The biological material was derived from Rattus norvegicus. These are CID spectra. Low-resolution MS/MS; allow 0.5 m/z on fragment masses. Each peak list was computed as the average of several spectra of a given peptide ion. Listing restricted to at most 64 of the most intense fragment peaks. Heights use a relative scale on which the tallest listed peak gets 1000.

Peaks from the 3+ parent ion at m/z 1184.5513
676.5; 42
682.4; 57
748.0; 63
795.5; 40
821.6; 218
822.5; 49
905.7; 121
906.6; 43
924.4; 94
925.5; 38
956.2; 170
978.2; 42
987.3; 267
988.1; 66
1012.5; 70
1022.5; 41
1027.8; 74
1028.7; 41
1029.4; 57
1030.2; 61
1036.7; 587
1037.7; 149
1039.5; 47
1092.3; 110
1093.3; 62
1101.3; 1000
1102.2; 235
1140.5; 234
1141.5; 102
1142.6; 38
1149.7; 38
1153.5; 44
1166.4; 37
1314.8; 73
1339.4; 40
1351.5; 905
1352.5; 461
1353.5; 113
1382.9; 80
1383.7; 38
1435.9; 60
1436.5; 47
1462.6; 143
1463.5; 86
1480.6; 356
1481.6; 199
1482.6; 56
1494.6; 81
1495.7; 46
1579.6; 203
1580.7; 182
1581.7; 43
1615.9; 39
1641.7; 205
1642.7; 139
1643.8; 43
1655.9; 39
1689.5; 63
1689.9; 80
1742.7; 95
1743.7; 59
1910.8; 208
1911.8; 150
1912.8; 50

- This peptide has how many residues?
  A total of 30 residues.

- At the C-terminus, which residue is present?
  R, that is, arginine.

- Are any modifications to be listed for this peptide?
  Reportable modification: yes; carbamidomethylation on C3 and carbamidomethylation on C26.

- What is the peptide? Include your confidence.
  KLC(cam)MAALSHQPQEFPAYVEPTNDEIC(cam)EAFR
ID confidence: 0.99

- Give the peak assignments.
  924.4 y(7); 1039.5 y(8); 1153.5 y(9); 1351.5 y(11); 1480.6 y(12); 1579.6 y(13); 1742.7 y(14); 1910.8 y(16); 956.2 y(16)^2+; 1029.4 y(17)^2+; 1382.9 y(23)^2+; 1655.9 y(28)^2+; 1012.5 b(9); 1140.5 b(10); 1494.6 b(13); 748.0 b(13)^2+; 1641.7 b(14); 821.6 b(14)^2+; 905.7 b(16)^2+; 987.3 b(17)^2+; 1036.7 b(18)^2+; 1101.3 b(19)^2+; 1314.8 b(23)^2+; 1435.9 b(25)^2+; 1615.9 b(28)^2+; 1689.5 b(29)^2+; 1462.6 y(12)-H2O; 1092.3 b(19)-H2O^2+ or b(19)-NH3^2+; 925.5 y(7) 13C; 1141.5 b(10) 13C; 1352.5 y(11) 13C; 1463.5 y(12)-H2O 13C; 1481.6 y(12) 13C; 1495.7 b(13) 13C; 1580.7 y(13) 13C; 1642.7 b(14) 13C; 1743.7 y(14) 13C; 1911.8 y(16) 13C

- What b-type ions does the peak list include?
  b9, b10, b13, b14, b16, b17, b18, b19, b23, b25, b28 and b29.

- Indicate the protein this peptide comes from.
  Vitamin D-binding protein (Gc, P04276), residues 120 to 149.

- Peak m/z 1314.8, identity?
  For m/z 1314.8, the assignment is b(23)^2+: the first 23 residues (KLCMAALSHQPQEFPAYVEPTND), charge 2+.